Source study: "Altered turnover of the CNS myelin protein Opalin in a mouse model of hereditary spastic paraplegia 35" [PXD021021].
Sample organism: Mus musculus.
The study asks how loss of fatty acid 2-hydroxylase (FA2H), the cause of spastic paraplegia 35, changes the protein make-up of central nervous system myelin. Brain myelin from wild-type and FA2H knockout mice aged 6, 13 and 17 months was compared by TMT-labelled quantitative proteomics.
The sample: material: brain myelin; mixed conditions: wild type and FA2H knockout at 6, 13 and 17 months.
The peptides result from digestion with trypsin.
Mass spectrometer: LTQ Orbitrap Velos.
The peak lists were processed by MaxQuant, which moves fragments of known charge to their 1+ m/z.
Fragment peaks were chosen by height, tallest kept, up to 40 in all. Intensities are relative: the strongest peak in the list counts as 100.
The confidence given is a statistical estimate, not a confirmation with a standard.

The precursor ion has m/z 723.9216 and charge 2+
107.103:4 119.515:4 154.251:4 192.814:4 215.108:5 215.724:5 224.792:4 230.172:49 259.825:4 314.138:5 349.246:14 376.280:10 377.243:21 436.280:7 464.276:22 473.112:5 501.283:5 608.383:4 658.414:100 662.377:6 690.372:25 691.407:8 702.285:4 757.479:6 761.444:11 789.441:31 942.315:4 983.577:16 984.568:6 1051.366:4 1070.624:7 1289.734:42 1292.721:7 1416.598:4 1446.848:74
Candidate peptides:
1. [TMT6plex]-FSPEVPGQK[TMT6plex], probability 0.99
PTMs: a TMT 6/10/11-plex tag on the N-terminus and a TMT 6/10/11-plex tag on K9; Elemental formula: C61[13C]8H109N13[15N]2O18; Calculated monoisotopic mass: 1445.8284 Da; Mass error: +0.2 ppm; Intensity explained: 76%; Protein match: Microtubule-associated protein 1B (Map1b, P14873); Protein positions: 90-98; Residues whose order the peaks leave open: P3-E4, P6-Q8
Peak identities: y1 (376.28), y4 (658.41), y5 (757.48), y7 (983.58), y8 (1070.62), b1 (377.24), b2 (464.28), b4 (690.37), b5 (789.44), a1 (349.25), a2 (436.28), a4 (662.38), a5 (761.44), precursor (1446.85), SPE internal (314.14), cleaved tag (230.17)